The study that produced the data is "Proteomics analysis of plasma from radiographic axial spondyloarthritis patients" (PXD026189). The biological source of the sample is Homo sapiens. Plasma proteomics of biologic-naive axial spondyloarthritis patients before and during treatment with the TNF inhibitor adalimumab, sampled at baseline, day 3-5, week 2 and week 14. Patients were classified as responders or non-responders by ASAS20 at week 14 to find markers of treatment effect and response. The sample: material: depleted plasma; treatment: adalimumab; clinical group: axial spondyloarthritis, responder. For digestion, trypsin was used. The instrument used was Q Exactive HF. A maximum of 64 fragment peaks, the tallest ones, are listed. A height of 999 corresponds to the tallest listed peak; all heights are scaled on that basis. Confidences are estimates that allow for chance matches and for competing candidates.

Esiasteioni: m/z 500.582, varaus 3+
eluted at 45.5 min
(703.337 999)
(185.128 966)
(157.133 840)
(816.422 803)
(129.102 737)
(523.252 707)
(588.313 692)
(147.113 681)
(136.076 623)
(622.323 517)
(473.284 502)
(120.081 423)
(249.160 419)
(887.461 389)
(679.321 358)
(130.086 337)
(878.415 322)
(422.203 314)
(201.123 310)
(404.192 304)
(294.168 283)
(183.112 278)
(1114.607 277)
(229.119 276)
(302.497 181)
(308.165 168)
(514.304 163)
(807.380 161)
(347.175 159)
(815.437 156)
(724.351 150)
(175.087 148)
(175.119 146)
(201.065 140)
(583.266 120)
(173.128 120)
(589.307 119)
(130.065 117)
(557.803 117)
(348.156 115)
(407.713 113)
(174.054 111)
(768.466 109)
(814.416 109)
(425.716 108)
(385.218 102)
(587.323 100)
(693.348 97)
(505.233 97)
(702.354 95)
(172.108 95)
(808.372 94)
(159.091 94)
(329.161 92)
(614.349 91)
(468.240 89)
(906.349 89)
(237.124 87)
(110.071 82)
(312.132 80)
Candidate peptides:
* IDRFM(ox)QAVTGW(diox)K, probability 90%
Modified residues: oxidation on M5 and dioxidation on W11
Formula: C66H102N18O20S
Calculated mass: 1498.7238 Da
Share of listed intensity explained: 37%
Backbone bonds with an ion: 8 of 11
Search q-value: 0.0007
Species: Homo sapiens
Measured neutral mass: 1498.724 Da
Annotation:
(703.337 999) <?>
(185.128 966) <?>
(157.133 840) <?>
(816.422 803) <?>
(129.102 737) <y1-18>
(523.252 707) <y4>
(588.313 692) <?>
(147.113 681) <y1>
(136.076 623) <?>
(622.323 517) <y5>
(473.284 502) <?>
(120.081 423) <immonium F>
(249.160 419) <?>
(887.461 389) <?>
(679.321 358) <b5>
(130.086 337) <y1-17>
(878.415 322) <b7>
(422.203 314) <y3>
(201.123 310) <a2>
(404.192 304) <b6^2>
(294.168 283) <?>
(183.112 278) <?>
(1114.607 277) <?>
(229.119 276) <b2>
(302.497 181) <?>
(308.165 168) <?>
(514.304 163) <?>
(807.380 161) <b6>
(347.175 159) <?>
(815.437 156) <?>
(724.351 150) <?>
(175.087 148) <?>
(175.119 146) <?>
(201.065 140) <?>
(583.266 120) <?>
(173.128 120) <?>
(589.307 119) <?>
(130.065 117) <?>
(557.803 117) <?>
(348.156 115) <y2-17>
(407.713 113) <?>
(174.054 111) <?>
(768.466 109) <?>
(814.416 109) <b7-64>
(425.716 108) <?>
(385.218 102) <b3>
(587.323 100) <?>
(693.348 97) <y6>
(505.233 97) <y4-18>
(702.354 95) <?>
(172.108 95) <?>
(808.372 94) <?>
(159.091 94) <immonium W>
(329.161 92) <?>
(614.349 91) <?>
(468.240 89) <?>
(906.349 89) <?>
(237.124 87) <?>
(110.071 82) <?>
(312.132 80) <?>